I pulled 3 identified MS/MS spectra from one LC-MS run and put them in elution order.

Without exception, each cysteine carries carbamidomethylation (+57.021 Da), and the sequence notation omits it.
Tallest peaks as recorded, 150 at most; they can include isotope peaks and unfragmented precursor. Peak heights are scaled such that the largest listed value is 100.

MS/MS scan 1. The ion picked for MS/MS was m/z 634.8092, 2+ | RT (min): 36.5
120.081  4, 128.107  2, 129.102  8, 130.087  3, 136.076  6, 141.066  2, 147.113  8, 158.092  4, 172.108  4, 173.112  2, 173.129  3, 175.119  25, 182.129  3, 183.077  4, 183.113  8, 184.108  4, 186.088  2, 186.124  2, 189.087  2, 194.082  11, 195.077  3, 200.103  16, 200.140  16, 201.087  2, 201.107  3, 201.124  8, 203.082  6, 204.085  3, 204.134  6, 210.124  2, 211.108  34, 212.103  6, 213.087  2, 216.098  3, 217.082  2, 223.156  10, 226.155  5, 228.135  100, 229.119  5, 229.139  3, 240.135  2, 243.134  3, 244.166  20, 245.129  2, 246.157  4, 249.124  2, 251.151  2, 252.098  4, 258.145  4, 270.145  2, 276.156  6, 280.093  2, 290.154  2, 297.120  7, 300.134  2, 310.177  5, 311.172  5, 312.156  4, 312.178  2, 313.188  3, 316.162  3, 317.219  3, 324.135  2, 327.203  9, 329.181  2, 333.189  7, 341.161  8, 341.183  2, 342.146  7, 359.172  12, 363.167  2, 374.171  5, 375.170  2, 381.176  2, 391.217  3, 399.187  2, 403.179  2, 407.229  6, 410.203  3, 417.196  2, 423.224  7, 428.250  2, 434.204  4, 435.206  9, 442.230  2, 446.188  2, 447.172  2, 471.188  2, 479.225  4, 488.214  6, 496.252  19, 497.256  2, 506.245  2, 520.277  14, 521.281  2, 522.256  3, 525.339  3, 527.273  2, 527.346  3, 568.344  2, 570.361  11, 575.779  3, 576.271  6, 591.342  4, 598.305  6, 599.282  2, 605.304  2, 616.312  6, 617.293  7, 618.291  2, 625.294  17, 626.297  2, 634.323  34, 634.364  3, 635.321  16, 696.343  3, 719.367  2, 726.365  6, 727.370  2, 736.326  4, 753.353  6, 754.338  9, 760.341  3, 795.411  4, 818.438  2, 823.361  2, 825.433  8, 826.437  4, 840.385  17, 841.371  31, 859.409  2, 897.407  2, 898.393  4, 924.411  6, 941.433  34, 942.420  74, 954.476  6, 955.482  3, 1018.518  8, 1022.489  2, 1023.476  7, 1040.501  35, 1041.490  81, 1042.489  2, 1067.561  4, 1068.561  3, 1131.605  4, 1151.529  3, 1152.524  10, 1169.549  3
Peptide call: VQVTSQ[+0.9840]EYSAR (confidence 98%)
Formula: C53H85N15O21
Error: -0.5 ppm
Protein match: Contactin-1 (CNTN1, Q12860)
Taxon: Homo sapiens
Explained peaks: 228.135: b2; 1041.490: y9; 942.420: y8; 211.108: b2-NH3; 841.371: y7; 175.119: y1; 496.252: y4; 625.294: y5; 200.140: a2; 1152.524: y10-NH3; 327.203: b3; 754.338: y6; 201.124: int(VT); 183.113: int(VT-H2O); 333.189: y3; 136.076: immonium Y; 924.411: y8-H2O; 576.271: y10-H2O++; 310.177: b3-NH3; 311.172: int(QVT-H2O); 736.326: y6-H2O; 246.157: y2; 479.225: y4-NH3; 158.092: y1-NH3; 1151.529: y10-H2O; 173.129: int(VT-CO); 1169.549: y10; 316.162: y3-NH3; 229.139: b2 isotope; 329.181: int(QVT); 210.124: b2-H2O; 497.256: y4 isotope; 189.087: int(TS); 428.250: b4; 823.361: y7-H2O; 417.196: int(VTSQ[+0.9840]); 447.172: int(TSQ[+0.9840]E); 312.178: int(QVT-H2O) isotope; 626.297: y5 isotope; 217.082: int(SQ[+0.9840]); 1042.489: y9 isotope

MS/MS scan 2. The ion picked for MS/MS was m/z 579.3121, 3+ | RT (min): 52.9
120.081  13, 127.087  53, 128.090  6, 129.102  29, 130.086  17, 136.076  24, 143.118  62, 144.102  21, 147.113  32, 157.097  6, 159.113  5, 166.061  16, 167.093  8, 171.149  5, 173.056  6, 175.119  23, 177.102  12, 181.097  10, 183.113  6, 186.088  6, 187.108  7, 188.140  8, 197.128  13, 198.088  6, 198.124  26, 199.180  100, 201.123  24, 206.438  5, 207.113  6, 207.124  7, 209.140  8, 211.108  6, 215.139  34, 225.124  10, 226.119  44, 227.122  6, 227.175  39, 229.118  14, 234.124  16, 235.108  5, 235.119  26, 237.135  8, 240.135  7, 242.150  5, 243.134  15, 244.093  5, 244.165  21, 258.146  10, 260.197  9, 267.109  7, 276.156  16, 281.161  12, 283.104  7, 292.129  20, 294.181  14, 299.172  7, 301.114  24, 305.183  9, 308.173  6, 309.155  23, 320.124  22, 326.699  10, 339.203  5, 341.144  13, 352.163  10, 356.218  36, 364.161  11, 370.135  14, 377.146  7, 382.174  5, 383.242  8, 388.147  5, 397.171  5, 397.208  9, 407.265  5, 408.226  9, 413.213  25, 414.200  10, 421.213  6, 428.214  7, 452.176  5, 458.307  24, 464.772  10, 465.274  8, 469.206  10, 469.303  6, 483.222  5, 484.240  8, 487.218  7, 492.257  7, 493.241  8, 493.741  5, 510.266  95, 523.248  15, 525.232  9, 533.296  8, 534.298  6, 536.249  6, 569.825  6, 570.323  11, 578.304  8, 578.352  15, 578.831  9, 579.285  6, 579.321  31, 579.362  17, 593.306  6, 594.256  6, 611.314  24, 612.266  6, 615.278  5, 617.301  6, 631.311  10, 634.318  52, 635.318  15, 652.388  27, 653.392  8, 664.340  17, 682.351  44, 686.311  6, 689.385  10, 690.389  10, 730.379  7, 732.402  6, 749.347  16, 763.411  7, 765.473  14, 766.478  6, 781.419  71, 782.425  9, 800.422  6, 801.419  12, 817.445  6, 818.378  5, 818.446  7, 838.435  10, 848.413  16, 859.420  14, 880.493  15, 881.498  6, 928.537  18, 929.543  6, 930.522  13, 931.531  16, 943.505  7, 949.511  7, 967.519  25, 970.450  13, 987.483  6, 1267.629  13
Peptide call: IIEIN[+0.9840]GQSVVATPHEK (confidence 95%); IIEINGQ[+0.9840]SVVATPHEK (confidence 5%)
Formula: C76H126N20O26
Error: -0.4 ppm
Protein match: Amyloid-beta A4 precursor protein-binding family A member 1 (APBA1, Q02410)
Taxon: Homo sapiens
Explained peaks (best match): 199.180: a2; 510.266: y4; 781.419: y7; 634.318: y12++; 682.351: y6; 227.175: b2; 356.218: b3; 147.113: y1; 129.102: y1-H2O; 967.519: y9; 413.213: y3; 301.114: int(N[+0.9840]GQ); 611.314: y5; 130.086: y1-NH3; 664.340: y6-H2O; 276.156: y2; 880.493: y8; 1267.629: y12; 364.161: int(PHE); 838.435: b8-H2O; 258.146: y2-H2O; 414.200: int(IN[+0.9840]GQ); 782.425: y7 isotope; 493.241: y4-NH3; 763.411: y7-H2O; 949.511: y9-H2O; 492.257: y4-H2O; 593.306: y5-H2O; 881.498: y8 isotope; 469.303: b4; 207.113: y3++; 388.147: int(N[+0.9840]GQS)

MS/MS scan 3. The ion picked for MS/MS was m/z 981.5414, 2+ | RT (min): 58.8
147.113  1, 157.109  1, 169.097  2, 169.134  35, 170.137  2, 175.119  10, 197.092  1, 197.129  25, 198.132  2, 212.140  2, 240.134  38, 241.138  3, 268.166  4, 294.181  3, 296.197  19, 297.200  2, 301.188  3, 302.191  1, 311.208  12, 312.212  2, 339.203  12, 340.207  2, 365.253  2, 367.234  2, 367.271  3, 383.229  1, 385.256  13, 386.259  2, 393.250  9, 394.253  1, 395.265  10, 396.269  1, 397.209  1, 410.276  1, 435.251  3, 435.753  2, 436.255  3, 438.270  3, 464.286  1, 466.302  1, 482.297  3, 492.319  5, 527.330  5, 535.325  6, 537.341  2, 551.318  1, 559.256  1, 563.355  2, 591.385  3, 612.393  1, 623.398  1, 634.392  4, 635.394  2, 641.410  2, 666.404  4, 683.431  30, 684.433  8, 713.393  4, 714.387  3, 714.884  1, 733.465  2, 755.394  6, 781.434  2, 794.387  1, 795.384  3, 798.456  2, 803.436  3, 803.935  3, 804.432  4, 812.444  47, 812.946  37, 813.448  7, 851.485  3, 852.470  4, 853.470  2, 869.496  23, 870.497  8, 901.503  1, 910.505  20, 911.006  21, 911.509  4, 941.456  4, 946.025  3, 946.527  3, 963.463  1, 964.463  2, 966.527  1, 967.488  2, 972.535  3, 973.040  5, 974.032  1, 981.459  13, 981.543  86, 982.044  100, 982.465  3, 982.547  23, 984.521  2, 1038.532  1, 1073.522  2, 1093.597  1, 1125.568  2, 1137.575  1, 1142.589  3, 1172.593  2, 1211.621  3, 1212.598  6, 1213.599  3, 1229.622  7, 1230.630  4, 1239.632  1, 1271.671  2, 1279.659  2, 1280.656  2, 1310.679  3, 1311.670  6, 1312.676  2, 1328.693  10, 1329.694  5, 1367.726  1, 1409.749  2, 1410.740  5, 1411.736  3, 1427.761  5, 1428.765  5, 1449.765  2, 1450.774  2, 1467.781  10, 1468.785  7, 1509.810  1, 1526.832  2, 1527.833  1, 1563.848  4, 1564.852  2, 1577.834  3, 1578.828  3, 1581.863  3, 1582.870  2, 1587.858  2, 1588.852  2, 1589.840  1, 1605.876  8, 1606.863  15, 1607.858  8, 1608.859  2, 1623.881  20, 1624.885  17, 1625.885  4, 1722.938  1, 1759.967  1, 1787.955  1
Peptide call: AAPVPVVVSSADADAARPLR (confidence 99%)
Formula: C85H144N26O27
Error: -0.6 ppm
Protein match: Serine/threonine-protein kinase LMTK3 (LMTK3, Q96Q04)
Taxon: Homo sapiens
Explained peaks: 982.044: parent++ isotope; 981.543: parent++; 812.444: y16++; 240.134: b3; 812.946: y16++ isotope; 169.134: int(PV-CO); 683.431: y6; 197.129: int(PV); 982.547: parent++ 2nd isotope; 869.496: y8; 911.006: y18++ isotope; 910.505: y18++; 1623.881: y16; 296.197: int(VPV); 1624.885: y16 isotope; 1606.863: y16-NH3; 385.256: y3; 311.208: a4; 339.203: b4; 175.119: y1; 395.265: int(VPVV); 1328.693: y13; 393.250: int(PVPV); 684.433: y6 isotope; 870.497: y8 isotope; 1607.858: y16-NH3 isotope; 1605.876: y16-H2O; 1229.622: y12; 813.448: y16++ 2nd isotope; 1311.670: y13-NH3; 1212.598: y12-NH3; 535.325: b6; 492.319: int(PVPVV); 1410.740: y14-NH3; 1427.761: y14; 973.040: parent-H2O++ isotope; 1428.765: y14 isotope; 1329.694: y13 isotope; 634.392: b7; 666.404: y6-NH3; 1230.630: y12 isotope; 268.166: int(APV); 852.470: y8-NH3; 911.509: y18++ 2nd isotope; 1625.885: y16 2nd isotope; 804.432: y16-NH3++ isotope; 241.138: b3 isotope; 972.535: parent-H2O++; 591.385: int(PVPVVV); 294.181: int(PVP); 803.935: y16-NH3++; 946.527: y19++ isotope; 946.025: y19++; 803.436: y16-H2O++; 1142.589: y11; 851.485: y8-H2O; 714.387: y14++; 1213.599: y12-NH3 isotope; 1310.679: y13-H2O; 1578.828: b17 isotope; 482.297: int(PVVVS); 1411.736: y14-NH3 isotope; 1211.621: y12-H2O; 1577.834: b17; 1125.568: y11-NH3; 212.140: a3; 170.137: int(PV-CO) isotope; 1312.676: y13-NH3 isotope; 169.097: int(AP); 733.465: b8; 1608.859: y16-NH3 2nd isotope; 967.488: y9-NH3; 781.434: y7-NH3; 1279.659: b14; 1526.832: y15; 198.132: int(PV) isotope; 1409.749: y14-H2O; 312.212: a4 isotope; 340.207: b4 isotope; 297.200: int(VPV) isotope; 853.470: y8-NH3 isotope; 386.259: y3 isotope; 1280.656: b14 isotope; 635.394: b7 isotope; 984.521: y9; 798.456: y7; 396.269: int(VPVV) isotope; 1038.532: y10-NH3; 1787.955: b19; 1527.833: y15 isotope; 714.884: y14++ isotope; 1722.938: y17; 1509.810: y15-NH3; 394.253: int(PVPV) isotope; 1759.967: a19; 157.109: y1-H2O; 1093.597: b12; 901.503: y18-H2O++; 612.393: y5

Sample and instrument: The sample comes from Homo sapiens. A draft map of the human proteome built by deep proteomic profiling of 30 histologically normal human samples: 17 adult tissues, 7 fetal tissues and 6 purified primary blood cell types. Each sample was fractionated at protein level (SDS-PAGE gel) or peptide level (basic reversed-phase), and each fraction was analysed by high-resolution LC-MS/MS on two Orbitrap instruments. Experimental condition: clinical group: histologically normal; time: fetal; material: brain; extract: basic reversed-phase peptide fractionation; method: basic reversed-phase fractionation, LTQ Orbitrap Elite; fraction: 11. Enzymatic digestion was performed using trypsin. Spectra were acquired by HCD fragmentation.